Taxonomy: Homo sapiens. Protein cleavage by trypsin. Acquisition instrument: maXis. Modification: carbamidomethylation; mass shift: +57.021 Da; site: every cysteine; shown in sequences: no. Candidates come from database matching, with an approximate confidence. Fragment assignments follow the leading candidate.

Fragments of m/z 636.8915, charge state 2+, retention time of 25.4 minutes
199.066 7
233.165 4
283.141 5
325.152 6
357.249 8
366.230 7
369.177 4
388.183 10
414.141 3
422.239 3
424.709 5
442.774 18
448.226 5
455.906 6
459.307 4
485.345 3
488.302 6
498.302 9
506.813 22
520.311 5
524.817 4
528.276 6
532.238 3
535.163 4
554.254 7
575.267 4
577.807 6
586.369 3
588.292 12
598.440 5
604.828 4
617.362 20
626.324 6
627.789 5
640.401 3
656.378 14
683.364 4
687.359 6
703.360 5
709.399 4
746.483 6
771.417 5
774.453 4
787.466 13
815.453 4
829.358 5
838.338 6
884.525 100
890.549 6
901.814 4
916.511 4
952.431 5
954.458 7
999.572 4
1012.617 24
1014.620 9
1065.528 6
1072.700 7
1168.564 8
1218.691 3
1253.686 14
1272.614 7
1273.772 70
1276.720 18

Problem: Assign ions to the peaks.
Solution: 357.249 = y3 | 520.311 = y4 | 617.362 = y5 | 787.466 = y7 | 884.525 = y8 | 442.774 = y8^2+ | 1012.617 = y9 | 506.813 = y9^2+ | 916.511 = b8 | 498.302 = y9-NH3^2+ | 233.165 = a2

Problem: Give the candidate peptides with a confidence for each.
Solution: FLKPGIPYPIK (99%)

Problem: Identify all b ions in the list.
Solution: b8.

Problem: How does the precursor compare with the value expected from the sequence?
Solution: +3.3 ppm, based on a calculated m/z of 636.8894.

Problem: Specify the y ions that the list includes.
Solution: y3, y4, y5, y7, y8 and y9.